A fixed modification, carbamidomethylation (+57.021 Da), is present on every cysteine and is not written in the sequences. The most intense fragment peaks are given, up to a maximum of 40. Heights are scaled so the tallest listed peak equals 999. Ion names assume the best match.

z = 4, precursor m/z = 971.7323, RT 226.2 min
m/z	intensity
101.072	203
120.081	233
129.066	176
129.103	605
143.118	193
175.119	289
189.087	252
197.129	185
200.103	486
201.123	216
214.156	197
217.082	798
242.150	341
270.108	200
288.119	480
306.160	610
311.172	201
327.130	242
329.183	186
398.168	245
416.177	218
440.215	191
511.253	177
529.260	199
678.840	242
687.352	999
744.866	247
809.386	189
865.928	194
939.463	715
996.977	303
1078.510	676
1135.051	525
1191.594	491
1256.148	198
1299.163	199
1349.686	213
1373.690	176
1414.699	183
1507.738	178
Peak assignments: y1 +R = 175.119, y2 +M = 306.160, y12 = 1373.690, y12²⁺ = 687.352, y13²⁺ +D = 744.866, y14²⁺ +E = 809.386, y15²⁺ +I = 865.928, y16²⁺ +F = 939.463, y17²⁺ +D = 996.977, y18²⁺ +Y = 1078.510, y19²⁺ +I = 1135.051, y20²⁺ +L = 1191.594, y22²⁺ +SK = 1299.163, y23²⁺ +T = 1349.686, b2 +AG = 129.066, b3 +I = 242.150, b4 +S = 329.183, b6 +EA = 529.260, y12-NH3²⁺ = 678.840, b4-H2O = 311.172, b5-H2O = 440.215, b6-H2O = 511.253, a2 = 101.072, a3 = 214.156, int TS = 189.087, int AQ = 200.103, int IS = 201.123, int SE = 217.082, int SEA-H2O = 270.108, int SEA = 288.119, int SEAQ = 416.177, Imm-F = 120.081
Leading candidate: AGISEAQLTDAETSKLIYDFIEDQGGLEAVRQEMR
Assignment confidence: 99%
Close rivals: n/a
Elemental formula: C166H267N45O60S | Theoretical neutral mass: 3882.8946 Da | Mass error: +1.4 ppm | Source protein: Actin nucleation-promoting factor WAS (WAS, P42768) | Protein positions: 274-308 | Protein's organism: Homo sapiens | Measured neutral mass: 3882.900 Da

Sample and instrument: Taxonomy: Homo sapiens. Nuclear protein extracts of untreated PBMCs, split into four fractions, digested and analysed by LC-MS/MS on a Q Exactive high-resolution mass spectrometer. Sample conditions: material: peripheral blood mononuclear cells; treatment: untreated control; extract: nuclear proteins; method: Q Exactive LC-MS/MS. The digest was prepared with trypsin. Fragmentation used: HCD.